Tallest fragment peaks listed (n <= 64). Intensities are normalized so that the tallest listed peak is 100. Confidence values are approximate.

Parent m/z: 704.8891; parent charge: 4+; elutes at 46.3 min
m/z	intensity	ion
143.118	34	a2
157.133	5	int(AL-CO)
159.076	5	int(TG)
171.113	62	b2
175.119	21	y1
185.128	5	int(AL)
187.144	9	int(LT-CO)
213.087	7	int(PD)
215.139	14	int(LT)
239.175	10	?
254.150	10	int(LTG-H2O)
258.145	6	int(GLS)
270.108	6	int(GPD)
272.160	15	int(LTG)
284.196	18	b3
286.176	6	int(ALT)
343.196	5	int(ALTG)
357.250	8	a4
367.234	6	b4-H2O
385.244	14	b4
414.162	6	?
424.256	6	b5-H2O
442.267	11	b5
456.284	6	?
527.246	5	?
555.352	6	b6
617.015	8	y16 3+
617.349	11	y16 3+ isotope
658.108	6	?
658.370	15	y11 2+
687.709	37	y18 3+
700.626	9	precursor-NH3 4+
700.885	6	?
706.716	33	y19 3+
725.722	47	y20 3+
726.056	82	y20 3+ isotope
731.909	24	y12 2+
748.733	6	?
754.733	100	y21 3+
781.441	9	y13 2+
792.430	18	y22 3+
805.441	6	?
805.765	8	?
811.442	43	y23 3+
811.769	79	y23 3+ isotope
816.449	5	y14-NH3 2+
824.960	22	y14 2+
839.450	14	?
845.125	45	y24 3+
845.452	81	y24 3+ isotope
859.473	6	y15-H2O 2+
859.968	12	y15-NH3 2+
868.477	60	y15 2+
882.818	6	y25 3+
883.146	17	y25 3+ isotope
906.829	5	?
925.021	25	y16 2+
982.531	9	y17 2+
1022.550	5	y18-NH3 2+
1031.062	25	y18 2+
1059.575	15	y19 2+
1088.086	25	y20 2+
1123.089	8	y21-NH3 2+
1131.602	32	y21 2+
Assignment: VALTGLSGGPDLSSVFSLLGREETVRR
ID confidence: 0.99
Other possibilities: none found
PTMs: none; Formula: C122H206N36O40; Mass error: +2.9 ppm; Intensity explained: 94%; Bonds covered: 16 of 26; Source protein: Glutamate--tRNA ligase (gltX, B2UN91); Location: 400-426; Precursor neutral mass: 2815.527 Da

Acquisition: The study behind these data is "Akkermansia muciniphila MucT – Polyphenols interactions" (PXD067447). Species of origin: Akkermansia muciniphila ATCC BAA-835. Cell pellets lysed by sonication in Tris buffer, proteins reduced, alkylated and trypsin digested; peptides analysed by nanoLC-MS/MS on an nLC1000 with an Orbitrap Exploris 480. Sample details: strain: MucT (ATCC BAA-835); material: cells; medium: basal medium; treatment: vehicle control; time: 12 h. Enzyme used for proteolysis: trypsin. The measurements used Orbitrap Exploris 480 as the mass spectrometer and HCD for fragmentation.